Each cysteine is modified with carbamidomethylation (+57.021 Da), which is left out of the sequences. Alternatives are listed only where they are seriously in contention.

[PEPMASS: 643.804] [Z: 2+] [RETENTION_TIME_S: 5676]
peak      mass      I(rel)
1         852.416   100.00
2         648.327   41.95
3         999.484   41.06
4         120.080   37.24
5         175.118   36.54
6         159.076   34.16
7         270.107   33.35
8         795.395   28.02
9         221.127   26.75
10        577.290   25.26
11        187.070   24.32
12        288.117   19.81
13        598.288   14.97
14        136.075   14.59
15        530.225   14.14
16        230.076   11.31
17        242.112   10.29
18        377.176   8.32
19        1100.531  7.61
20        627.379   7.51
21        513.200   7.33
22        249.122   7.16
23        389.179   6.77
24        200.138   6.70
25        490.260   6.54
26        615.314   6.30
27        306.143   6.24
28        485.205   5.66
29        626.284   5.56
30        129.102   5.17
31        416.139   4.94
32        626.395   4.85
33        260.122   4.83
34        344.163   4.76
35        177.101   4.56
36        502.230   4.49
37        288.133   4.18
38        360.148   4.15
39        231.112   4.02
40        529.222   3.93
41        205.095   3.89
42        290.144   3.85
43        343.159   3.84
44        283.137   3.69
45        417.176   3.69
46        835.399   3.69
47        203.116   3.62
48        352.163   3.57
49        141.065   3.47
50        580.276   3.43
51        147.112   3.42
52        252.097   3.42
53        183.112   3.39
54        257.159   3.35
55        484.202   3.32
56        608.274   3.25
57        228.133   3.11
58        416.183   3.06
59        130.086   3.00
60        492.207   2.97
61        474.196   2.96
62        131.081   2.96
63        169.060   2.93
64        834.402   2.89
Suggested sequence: DATFGFASLSDR 0.99
Elemental formula: C56H83N15O20
Monoisotopic mass: 1285.5939 Da
Intensity explained: 73%
Backbone bonds with an ion: 10 of 11
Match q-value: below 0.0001
Neutral mass: 1285.593 Da
Residues the ladder does not order: D1-A2
Fragment assignments: imm F 120.080 | a2 159.076 | b2-H2O 169.060 | y1 175.118 | internal FG-CO 177.101 | b2 187.070 | internal FG 205.095 | internal TF-CO 221.127 | internal TF-H2O 231.112 | internal TF 249.122 | a3 260.122 | b3-H2O 270.107 | b3 288.117 | internal TFG-H2O 288.133 | y2 290.144 | internal TFG 306.143 | internal FGF 352.163 | y3-NH3 360.148 | y3 377.176 | b4-H2O 417.176 | b5-H2O 474.196 | y4 490.260 | b5 492.207 | y5 577.290 | y6 648.327 | y7 795.395 | y8-H2O 834.402 | y8 852.416 | y9 999.484 | y10 1100.531

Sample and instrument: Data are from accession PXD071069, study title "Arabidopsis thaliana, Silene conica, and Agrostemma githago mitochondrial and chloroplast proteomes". Peptides were produced with trypsin as the protease. These are HCD spectra acquired on Q Exactive HF.